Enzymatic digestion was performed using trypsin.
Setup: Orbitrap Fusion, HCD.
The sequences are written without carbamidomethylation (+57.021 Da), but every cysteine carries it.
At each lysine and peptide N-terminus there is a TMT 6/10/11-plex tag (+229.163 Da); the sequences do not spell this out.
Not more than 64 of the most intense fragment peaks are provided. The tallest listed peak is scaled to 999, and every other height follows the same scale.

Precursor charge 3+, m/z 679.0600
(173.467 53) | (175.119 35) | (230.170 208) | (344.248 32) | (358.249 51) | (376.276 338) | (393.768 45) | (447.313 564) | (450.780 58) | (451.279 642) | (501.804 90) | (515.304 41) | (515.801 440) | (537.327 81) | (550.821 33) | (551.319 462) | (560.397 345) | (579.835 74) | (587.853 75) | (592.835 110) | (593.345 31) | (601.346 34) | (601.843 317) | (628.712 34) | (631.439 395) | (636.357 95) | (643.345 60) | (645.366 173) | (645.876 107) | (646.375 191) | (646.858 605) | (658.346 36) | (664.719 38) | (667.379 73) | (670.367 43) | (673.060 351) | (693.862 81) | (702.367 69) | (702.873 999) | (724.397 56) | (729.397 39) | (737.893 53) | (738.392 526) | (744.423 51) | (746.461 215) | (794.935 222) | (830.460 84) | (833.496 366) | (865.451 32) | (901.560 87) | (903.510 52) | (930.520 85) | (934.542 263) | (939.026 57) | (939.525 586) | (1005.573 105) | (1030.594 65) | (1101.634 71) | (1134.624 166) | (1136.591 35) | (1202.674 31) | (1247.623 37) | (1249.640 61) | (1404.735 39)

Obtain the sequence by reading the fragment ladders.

Neutral precursor mass: 2034.158 Da, from m/z 679.0600 at charge 3+.

y ladder as read from the C-terminus, with water plus a proton (19.018) as the base:
y1 376.276: +357.258 = K(+229.16)
y2 447.313: +71.037 = A
y3 560.397: +113.084 = L/I
y4 631.439: +71.042 = A
y5 746.461: +115.022 = D
y6 833.496: +87.035 = S
y7 934.542: +101.046 = T
y8 1005.573: +71.031 = A
y9 1134.624: +129.051 = E
y10 1249.640: +115.016 = D
Step from the last y ion to MH+: 785.53 = residues left unassigned

b series | from N-terminus | start H+ (1.007):
b 901.560: +900.553 = residues left unassigned
b 1030.594: +129.034 = E
b 1101.634: +71.040 = A
b 1202.674: +101.040 = T
b 1404.735: +202.061 = a mass that would fit A + M, or D + S

Partial sequence: <gap 785.53>DEATSDALAK. Each L may be isoleucine.

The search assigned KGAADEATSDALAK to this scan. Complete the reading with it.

[+229.1629]-K[+229.1629]GAA weighs 785.517, for the gap of 785.53.
Total: 2034.157 Da calculated, 2034.158 Da from the precursor.

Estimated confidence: 99%
Identified fragments: 230.17 tag ion; 358.25 b3^2; 376.28 y1; 393.77 b4^2; 447.31 y2; 451.28 b5^2; 515.80 b6^2; 551.32 b7^2; 560.40 y3; 592.84 b8-18^2; 601.84 b8^2; 631.44 y4; 636.36 b9-18^2; 645.37 b9^2; 673.06 precursor-18^3; 693.86 b10-18^2; 702.87 b10^2; 738.39 b11^2; 746.46 y5; 794.94 b12^2; 830.46 b13^2; 833.50 y6; 901.56 b5; 934.54 y7; 1005.57 y8; 1030.59 b6; 1101.63 b7; 1134.62 y9; 1202.67 b8; 1249.64 y10; 1404.74 b10